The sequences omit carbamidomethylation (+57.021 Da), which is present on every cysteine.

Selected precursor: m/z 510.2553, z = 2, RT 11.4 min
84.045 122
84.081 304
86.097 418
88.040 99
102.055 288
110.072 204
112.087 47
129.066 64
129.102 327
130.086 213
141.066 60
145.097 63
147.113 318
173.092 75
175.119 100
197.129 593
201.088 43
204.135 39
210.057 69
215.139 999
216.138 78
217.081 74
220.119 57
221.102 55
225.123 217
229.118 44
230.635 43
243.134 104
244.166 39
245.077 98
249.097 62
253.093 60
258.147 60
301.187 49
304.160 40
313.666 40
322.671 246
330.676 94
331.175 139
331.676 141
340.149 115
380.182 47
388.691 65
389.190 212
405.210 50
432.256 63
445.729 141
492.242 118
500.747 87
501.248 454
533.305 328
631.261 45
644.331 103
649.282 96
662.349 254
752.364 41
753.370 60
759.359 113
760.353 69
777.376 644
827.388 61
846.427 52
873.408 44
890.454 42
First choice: ELDETREK
Reliability: very strong, 99%
Mods: none
Formula: C41H70N12O18
Calculated mass: 1018.4931 Da
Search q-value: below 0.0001
Protein's organism: Caenorhabditis elegans
Neutral mass: 1018.496 Da
Ions assigned:
84.045 122 immonium E-H2O
84.081 304 immonium K-NH3
86.097 418 immonium L/I
88.040 99 immonium D
102.055 288 a1
110.072 204 none
112.087 47 immonium R-NH3
129.066 64 none
129.102 327 y1-H2O
130.086 213 y1-NH3
141.066 60 none
145.097 63 none
147.113 318 y1
173.092 75 none
175.119 100 none
197.129 593 none
201.088 43 none
204.135 39 none
210.057 69 none
215.139 999 a2
216.138 78 none
217.081 74 DE-CO internal
220.119 57 none
221.102 55 none
225.123 217 b2-H2O
229.118 44 LD internal
230.635 43 none
243.134 104 b2
244.166 39 none
245.077 98 DE internal
249.097 62 none
253.093 60 none
258.147 60 y2-H2O
301.187 49 none
304.160 40 none
313.666 40 none
322.671 246 y5-H2O++
330.676 94 none
331.175 139 none
331.676 141 y5++
340.149 115 b3-H2O
380.182 47 y6-H2O++
388.691 65 none
389.190 212 y6++
405.210 50 none
432.256 63 y3
445.729 141 y7++
492.242 118 none
500.747 87 none
501.248 454 precursor-H2O++
533.305 328 y4
631.261 45 none
644.331 103 y5-H2O
649.282 96 none
662.349 254 y5
752.364 41 none
753.370 60 none
759.359 113 y6-H2O
760.353 69 y6-NH3
777.376 644 y6
827.388 61 none
846.427 52 none
873.408 44 b7
890.454 42 y7

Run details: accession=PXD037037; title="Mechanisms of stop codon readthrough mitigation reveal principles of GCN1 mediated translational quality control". Species listed for the study: Caenorhabditis elegans and Homo sapiens. The protease here was trypsin. For these measurements the instrument was Q Exactive HF and fragmentation was done by HCD.